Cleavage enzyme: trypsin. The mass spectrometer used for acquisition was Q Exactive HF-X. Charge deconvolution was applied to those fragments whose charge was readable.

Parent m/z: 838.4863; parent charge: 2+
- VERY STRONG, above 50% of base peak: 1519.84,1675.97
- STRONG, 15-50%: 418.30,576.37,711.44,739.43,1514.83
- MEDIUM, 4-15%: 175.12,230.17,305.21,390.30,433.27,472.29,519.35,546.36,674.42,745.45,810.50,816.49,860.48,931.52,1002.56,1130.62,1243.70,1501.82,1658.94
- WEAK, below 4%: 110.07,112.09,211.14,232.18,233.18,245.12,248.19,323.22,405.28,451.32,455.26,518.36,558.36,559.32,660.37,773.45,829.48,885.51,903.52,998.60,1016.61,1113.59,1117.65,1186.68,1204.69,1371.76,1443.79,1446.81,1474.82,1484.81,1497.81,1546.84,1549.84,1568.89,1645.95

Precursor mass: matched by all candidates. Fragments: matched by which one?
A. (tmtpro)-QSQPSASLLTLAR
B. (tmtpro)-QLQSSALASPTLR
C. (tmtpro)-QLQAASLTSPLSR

Final answer: C, (tmtpro)-QLQAASLTSPLSR.

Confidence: 0.99
Ions assigned: imm. R-NH3 112.09, y1 175.12, y2-NH3 245.12, whole tag 305.21, a1 405.28, b1 433.27, y4-NH3 455.26, y4 472.29, a2 518.36, b2 546.36, y5 559.32, y6 660.37, b3 674.42, b4 745.45, y7 773.45, b5 816.49, precursor-H2O²⁺ 829.48, y8 860.48, b6-H2O 885.51, b6 903.52, y9 931.52, b7-H2O 998.60, y10 1002.56, b7 1016.61, y11-NH3 1113.59, b8 1117.65, y11 1130.62, b9-H2O 1186.68, b9 1204.69, y12 1243.70, precursor 1675.97